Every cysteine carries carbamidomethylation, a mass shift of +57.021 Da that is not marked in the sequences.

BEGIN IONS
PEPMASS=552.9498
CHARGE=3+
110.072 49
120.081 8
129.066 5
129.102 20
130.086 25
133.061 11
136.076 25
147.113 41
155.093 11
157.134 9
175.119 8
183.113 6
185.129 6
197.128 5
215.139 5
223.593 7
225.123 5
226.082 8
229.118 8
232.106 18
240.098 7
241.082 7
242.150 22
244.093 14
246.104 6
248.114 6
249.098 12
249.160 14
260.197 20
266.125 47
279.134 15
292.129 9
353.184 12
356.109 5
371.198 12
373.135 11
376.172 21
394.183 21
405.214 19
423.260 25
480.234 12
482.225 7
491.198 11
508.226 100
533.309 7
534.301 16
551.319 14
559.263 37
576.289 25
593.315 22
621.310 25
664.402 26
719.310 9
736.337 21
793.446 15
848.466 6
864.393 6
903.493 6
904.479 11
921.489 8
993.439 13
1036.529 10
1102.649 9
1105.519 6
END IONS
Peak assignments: 147.113 = y1, 260.197 = y2, 423.260 = y3, 551.319 = y4, 664.402 = y5, 793.446 = y6, 1036.529 = y8, 266.125 = b2, 394.183 = b3, 508.226 = b4, 621.310 = b5, 736.337 = b6, 864.393 = b7, 993.439 = b8, 129.102 = y1-18, 130.086 = y1-17, 533.309 = y4-18, 903.493 = y7-18, 904.479 = y7-17, 248.114 = b2-18, 249.098 = b2-17, 376.172 = b3-18, 491.198 = b4-17, 246.104 = b4-17(2+), 719.310 = b6-17, 480.234 = a4, 593.315 = a5, 229.118 = internal-ID, 242.150 = internal-IQ, 244.093 = internal-DQ, 292.129 = internal-QY, 373.135 = internal-DQE, 405.214 = internal-IQY, 110.072 = imm. H, 136.076 = imm. Y
Interpretation: HQQNIDQEIQYIK (99%)
PTMs: none
Theoretical neutral mass: 1655.8267 Da
Share of listed intensity explained: 70%
Bonds covered: 11 of 12
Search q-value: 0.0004
Protein's organism: Spodoptera frugiperda
Residues the ladder does not order: H1-Q2

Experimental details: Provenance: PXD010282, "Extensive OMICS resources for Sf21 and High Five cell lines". The study's record names Spodoptera frugiperda and Trichoplusia ni. Conditions of this sample: strain: Sf21; material: cells; extract: tryptic peptides, high pH reversed-phase prefractionated; method: MaxQuant Andromeda peak list, HCD FTMS. The peptides result from digestion with trypsin. Fragments with a clear isotope pattern were recalculated as singly charged ions.